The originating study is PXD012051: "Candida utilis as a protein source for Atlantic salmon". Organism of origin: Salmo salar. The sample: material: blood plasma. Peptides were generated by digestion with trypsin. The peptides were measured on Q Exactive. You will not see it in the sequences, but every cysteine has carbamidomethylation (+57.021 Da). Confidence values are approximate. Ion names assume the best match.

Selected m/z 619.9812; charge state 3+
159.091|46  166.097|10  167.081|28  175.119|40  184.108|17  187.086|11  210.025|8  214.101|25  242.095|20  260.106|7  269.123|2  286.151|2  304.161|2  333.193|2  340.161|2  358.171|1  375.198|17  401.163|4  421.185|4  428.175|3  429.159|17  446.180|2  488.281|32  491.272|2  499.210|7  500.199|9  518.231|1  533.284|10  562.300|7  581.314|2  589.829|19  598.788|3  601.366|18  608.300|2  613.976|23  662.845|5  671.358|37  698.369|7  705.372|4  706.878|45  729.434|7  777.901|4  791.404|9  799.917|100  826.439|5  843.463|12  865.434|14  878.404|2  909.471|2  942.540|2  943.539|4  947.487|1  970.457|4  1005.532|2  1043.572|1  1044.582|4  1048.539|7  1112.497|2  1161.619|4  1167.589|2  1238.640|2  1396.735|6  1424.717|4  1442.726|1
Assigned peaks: none
Peptide matches: unassigned